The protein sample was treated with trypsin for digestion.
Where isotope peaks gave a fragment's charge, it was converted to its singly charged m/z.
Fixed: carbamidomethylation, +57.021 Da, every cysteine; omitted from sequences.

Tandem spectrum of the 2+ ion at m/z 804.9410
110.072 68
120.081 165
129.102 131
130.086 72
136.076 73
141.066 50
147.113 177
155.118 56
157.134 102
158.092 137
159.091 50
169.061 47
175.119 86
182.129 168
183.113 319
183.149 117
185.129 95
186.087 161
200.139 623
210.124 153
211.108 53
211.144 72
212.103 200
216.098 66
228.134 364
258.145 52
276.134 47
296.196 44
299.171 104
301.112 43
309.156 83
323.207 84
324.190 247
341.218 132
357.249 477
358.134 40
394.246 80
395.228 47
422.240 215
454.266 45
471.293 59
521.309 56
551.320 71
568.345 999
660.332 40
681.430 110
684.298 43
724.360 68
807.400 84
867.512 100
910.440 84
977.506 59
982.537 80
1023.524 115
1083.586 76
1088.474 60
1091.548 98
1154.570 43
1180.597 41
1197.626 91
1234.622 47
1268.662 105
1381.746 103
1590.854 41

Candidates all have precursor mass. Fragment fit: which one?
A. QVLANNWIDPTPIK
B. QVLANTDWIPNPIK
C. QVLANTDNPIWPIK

QVLANTDWIPNPIK, labeled B. Matching b and y ions: 8 for A, 13 for B and 10 for C.

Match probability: 0.99
Fragment ions: 568.345: y_5, 200.139: a_2, 357.249: y_3, 228.134: b_2, 324.190: b_3-NH3, 422.240: int(IPNP), 212.103: int(PN), 147.113: y_1, 186.087: int(AN), 210.124: b_2-H2O, 158.092: int(AN-CO), 341.218: b_3, 129.102: y_1-H2O, 183.149: int(IP-CO), 1023.524: b_9-H2O, 681.430: y_6, 1268.662: y_11, 299.171: int(LAN), 1381.746: y_12, 157.134: int(LA-CO), 867.512: y_7, 185.129: int(LA), 1197.626: y_10, 323.207: b_3-H2O, 910.440: b_8-H2O, 309.156: int(PNP), 982.537: y_8, 394.246: b_4-H2O, 1083.586: y_9, 211.144: int(IP), 130.086: y_1-NH3, 551.320: y_5-NH3, 724.360: b_7-H2O, 216.098: int(NT), 471.293: y_4, 211.108: b_2-NH3, 159.091: imm W, 395.228: b_4-NH3, 1234.622: b_11-H2O, 454.266: y_4-NH3, 1180.597: y_10-NH3